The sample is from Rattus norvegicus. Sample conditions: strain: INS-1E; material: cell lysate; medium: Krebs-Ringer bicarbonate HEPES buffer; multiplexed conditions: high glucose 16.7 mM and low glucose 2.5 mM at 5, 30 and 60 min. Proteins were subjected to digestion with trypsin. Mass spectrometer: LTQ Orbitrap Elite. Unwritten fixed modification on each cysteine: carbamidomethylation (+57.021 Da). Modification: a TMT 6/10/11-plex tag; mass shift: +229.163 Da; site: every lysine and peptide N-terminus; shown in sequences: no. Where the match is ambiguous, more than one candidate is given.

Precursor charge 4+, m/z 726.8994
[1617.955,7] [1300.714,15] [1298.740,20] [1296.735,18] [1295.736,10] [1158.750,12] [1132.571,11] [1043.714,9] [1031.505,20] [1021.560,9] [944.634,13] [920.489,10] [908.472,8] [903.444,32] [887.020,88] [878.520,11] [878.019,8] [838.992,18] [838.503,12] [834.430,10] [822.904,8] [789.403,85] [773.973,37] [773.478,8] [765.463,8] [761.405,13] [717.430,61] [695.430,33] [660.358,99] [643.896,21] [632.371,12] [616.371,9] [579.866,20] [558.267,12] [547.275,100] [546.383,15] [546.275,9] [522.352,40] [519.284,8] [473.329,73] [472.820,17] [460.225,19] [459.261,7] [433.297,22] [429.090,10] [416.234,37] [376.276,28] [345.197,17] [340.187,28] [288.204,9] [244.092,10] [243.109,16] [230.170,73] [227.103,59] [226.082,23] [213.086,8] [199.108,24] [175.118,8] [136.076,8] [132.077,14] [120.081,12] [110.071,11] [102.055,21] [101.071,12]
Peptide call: DAMLENQTPELFQDVNKPK, 99%
Mods: only the fixed ones
Elemental formula: C120[13C]12H213N28[15N]3O39S
Monoisotopic mass: 2903.5671 Da
Precursor mass error: +0.5 ppm
Matched intensity: 74%
Bond coverage: 16 of 18
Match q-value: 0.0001
Source protein: Fatty acid synthase (Fasn, P12785)
Location: 1971-1989
Species: Rattus norvegicus
Observed mass: 2903.568 Da
Stretches of unproven order: P9-E10, N16-K17
Matched peaks: 376.276 -> y_1 | 473.329 -> y_2 | 944.634 -> y_4 | 472.820 -> y_4++ | 522.352 -> y_5++ | 579.866 -> y_6++ | 643.896 -> y_7++ | 717.430 -> y_8++ | 773.973 -> y_9++ | 887.020 -> y_11++ | 345.197 -> b_1 | 416.234 -> b_2 | 547.275 -> b_3 | 660.358 -> b_4 | 789.403 -> b_5 | 903.444 -> b_6 | 1031.505 -> b_7 | 765.463 -> y_9-NH3++ | 878.019 -> y_11-H2O++ | 519.284 -> a_3 | 761.405 -> a_5 | 199.108 -> internal TP | 226.082 -> internal EN-H2O | 227.103 -> internal PE | 243.109 -> internal NQ | 244.092 -> internal EN | 340.187 -> internal PEL | 101.071 -> immonium Q | 102.055 -> immonium E | 120.081 -> immonium F | 230.170 -> tag ion | 878.520 -> y_11-H2O++ M+1